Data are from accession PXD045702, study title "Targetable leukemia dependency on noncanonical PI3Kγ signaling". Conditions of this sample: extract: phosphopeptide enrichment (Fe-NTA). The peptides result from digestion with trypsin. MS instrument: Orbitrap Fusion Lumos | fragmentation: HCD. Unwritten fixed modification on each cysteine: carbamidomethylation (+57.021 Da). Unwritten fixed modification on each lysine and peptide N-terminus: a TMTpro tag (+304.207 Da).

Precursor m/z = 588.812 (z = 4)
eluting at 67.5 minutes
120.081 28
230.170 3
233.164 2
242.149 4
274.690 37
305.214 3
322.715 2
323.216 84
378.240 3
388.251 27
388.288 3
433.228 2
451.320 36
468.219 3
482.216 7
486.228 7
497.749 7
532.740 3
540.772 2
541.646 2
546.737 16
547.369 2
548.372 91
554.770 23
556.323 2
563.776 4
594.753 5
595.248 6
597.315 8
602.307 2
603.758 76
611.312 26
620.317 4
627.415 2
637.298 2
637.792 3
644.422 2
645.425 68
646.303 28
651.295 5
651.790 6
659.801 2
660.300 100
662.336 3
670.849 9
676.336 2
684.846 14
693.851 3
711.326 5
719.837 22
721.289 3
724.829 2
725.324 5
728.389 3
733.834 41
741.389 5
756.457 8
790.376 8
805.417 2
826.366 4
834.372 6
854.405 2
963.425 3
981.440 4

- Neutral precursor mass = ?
  Computed: 2351.219 Da. Method: (m/z − 1.00728) × 4.

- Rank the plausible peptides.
  1) T(+79.97)PENHENLFLQPPK [99%]

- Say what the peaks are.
  120.081: immonium F
242.149: internal LQ
274.690: y2++
305.214: whole tag
323.216: y3++
433.228: b5-H3PO4++
451.320: y1
482.216: b5++
486.228: b1
497.749: b6-H3PO4++
546.737: b6++
548.372: y2
554.770: b7-H3PO4++
594.753: b7-H2O++
595.248: b7-NH3++
603.758: b7++
611.312: b8-H3PO4++
627.415: y3-H2O
645.425: y3
651.295: b8-H2O++
651.790: b8-NH3++
660.300: b8++
684.846: b9-H3PO4++
721.289: internal PENHEN
724.829: b9-H2O++
725.324: b9-NH3++
728.389: b4-H3PO4
733.834: b9++
741.389: b10-H3PO4++
756.457: y4-NH3
790.376: b10++
805.417: b11-H3PO4++
826.366: b4
854.405: b11++
963.425: b5

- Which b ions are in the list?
  b1, b4, b5, b6, b7, b8, b9, b10 and b11.

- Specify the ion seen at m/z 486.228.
  The peak at m/z 486.228 is assigned to b1, which represents the first residue (T), charge 1+.

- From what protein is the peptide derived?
  Lysine-specific demethylase 3B (KDM3B, Q7LBC6), residues 614 to 627.